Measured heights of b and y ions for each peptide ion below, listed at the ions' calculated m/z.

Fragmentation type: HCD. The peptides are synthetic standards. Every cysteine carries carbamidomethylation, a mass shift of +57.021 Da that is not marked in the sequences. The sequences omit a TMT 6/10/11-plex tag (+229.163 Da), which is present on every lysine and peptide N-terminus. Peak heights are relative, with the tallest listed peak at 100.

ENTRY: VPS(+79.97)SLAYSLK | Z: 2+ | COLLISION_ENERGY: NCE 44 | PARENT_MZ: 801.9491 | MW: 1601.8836
Mass  rel. int. (%)  annotation
329.239  100  b(1)
376.276  61  y(1)
426.291  1  b(2)
489.360  25  y(2)
576.392  40  y(3)
739.455  22  y(4)
810.492  12  y(5)
923.576  3  y(6)
1010.608  2  y(7)
END

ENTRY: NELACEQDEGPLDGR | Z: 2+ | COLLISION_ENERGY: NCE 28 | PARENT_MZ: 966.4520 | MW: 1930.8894
Mass  rel. int. (%)  annotation
175.119  3  y(1)
232.140  100  y(2)
344.213  9  b(1)
347.167  4  y(3)
473.256  18  b(2)
557.304  4  y(5)
586.340  15  b(3)
614.326  25  y(6)
657.377  12  b(4)
743.368  35  y(7)
817.408  4  b(5)
858.395  3  y(8)
946.450  8  b(6)
986.454  5  y(9)
1074.509  3  b(7)
1115.496  2  y(10)
1189.536  19  b(8)
1275.527  4  y(11)
1318.578  8  b(9)
1346.564  4  y(12)
1375.600  2  b(10)
1459.648  2  y(13)
1700.764  5  b(13)
END

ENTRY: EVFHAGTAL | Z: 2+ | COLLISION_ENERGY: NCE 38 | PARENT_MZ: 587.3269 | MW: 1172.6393
Mass  rel. int. (%)  annotation
132.102  3  y(1)
203.139  6  y(2)
359.213  12  b(1)
371.708  74  b(4)^2+
407.226  24  b(5)^2+
408.224  2  y(8)^2+
435.737  34  b(6)^2+
458.281  26  b(2)
486.261  7  b(7)^2+
521.780  5  b(8)^2+
569.304  2  y(6)
605.350  100  b(3)
742.409  14  b(4)
813.446  3  b(5)
870.467  2  b(6)
END

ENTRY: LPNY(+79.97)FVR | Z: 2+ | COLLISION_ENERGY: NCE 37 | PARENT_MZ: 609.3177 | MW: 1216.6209
Mass  rel. int. (%)  annotation
175.119  60  y(1)
274.187  5  y(2)
343.254  76  b(1)
421.256  3  y(3)
438.194  6  y(6)^2+
554.350  23  b(3)
664.285  3  y(4)
778.328  4  y(5)
797.380  20  b(4)
875.381  100  y(6)
944.448  18  b(5)
END

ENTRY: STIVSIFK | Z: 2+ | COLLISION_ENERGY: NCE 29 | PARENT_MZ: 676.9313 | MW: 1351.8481
Mass  rel. int. (%)  annotation
317.202  25  b(1)
376.276  25  y(1)
418.250  25  b(2)
523.344  50  y(2)
531.334  75  b(3)
630.402  75  b(4)
636.428  25  y(3)
717.434  25  b(5)
723.460  100  y(4)
822.529  75  y(5)
830.518  25  b(6)
END

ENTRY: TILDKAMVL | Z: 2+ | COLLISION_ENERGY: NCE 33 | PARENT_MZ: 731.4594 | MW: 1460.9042
Mass  rel. int. (%)  annotation
231.170  3  y(2)
331.218  20  b(1)
444.302  15  b(2)
515.339  17  b(5)^2+
550.858  35  b(6)^2+
557.386  9  b(3)
616.378  98  b(7)^2+
665.912  100  b(8)^2+
672.413  37  b(4)
790.506  26  y(5)
905.533  6  y(6)
1018.617  7  y(7)
1131.701  7  y(8)
END

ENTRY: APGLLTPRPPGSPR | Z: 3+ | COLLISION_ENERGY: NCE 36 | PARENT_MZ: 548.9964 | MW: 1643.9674
Mass  rel. int. (%)  annotation
175.119  23  y(1)
272.172  8  y(2)
301.207  62  b(1)
305.669  23  y(6)^2+
432.246  15  y(8)^2+
455.282  23  b(3)
513.278  15  y(5)
518.329  38  b(8)^2+
568.366  77  b(4)
610.331  85  y(6)
643.893  8  b(11)^2+
672.891  100  y(13)^2+
681.450  46  b(5)
687.409  38  b(12)^2+
735.935  15  b(13)^2+
782.497  23  b(6)
END